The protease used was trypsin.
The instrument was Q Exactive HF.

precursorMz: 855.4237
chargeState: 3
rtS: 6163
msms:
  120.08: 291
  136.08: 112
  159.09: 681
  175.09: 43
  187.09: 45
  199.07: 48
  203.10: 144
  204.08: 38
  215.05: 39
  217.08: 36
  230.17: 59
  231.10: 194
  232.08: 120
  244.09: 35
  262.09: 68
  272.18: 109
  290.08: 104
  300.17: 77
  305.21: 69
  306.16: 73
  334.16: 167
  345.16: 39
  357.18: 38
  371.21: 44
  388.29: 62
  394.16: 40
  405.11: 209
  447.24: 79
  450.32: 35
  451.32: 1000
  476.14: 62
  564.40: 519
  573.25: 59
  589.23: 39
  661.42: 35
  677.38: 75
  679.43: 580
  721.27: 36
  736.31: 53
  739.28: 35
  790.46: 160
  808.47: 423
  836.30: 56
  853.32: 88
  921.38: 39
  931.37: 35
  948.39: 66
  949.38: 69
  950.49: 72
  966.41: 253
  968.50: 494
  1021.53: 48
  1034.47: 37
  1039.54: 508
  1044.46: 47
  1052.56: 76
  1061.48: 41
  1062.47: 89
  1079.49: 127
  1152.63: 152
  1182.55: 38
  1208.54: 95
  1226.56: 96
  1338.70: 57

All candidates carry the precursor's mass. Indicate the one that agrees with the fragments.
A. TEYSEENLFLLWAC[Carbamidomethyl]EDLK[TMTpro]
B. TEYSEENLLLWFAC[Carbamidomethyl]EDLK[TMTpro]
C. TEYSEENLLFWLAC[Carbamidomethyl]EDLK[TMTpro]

Answer: C (TEYSEENLLFWLAC[Carbamidomethyl]EDLK[TMTpro]). Matched b and y ions per candidate: 13 for A, 12 for B and 15 for C.

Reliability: 99%
Fragment ions:
  451.32 y1
  564.40 y2
  679.43 y3
  808.47 y4
  968.50 y5
  1039.54 y6
  1152.63 y7
  1338.70 y8
  231.10 b2
  394.16 b3
  739.28 b6
  853.32 b7
  966.41 b8
  1079.49 b9
  1226.56 b10
  661.42 y3-H2O
  790.46 y4-H2O
  950.49 y5-H2O
  1021.53 y6-H2O
  721.27 b6-H2O
  836.30 b7-NH3
  948.39 b8-H2O
  949.38 b8-NH3
  1061.48 b9-H2O
  1062.47 b9-NH3
  1208.54 b10-H2O
  203.10 a2
  199.07 internal-SE-H2O
  204.08 internal-AC[Carbamidomethyl]-CO
  217.08 internal-SE
  232.08 internal-AC[Carbamidomethyl]
  244.09 internal-EN
  262.09 internal-C[Carbamidomethyl]E-CO
  272.18 internal-WL-CO
  290.08 internal-C[Carbamidomethyl]E
  300.17 internal-WL
  306.16 internal-FW-CO
  334.16 internal-FW
  345.16 internal-LAC[Carbamidomethyl]
  357.18 internal-ENL
  371.21 internal-WLA
  405.11 internal-C[Carbamidomethyl]ED
  447.24 internal-LFW
  476.14 internal-AC[Carbamidomethyl]ED
  120.08 imm F
  136.08 imm Y
  159.09 imm W
  305.21 intact tag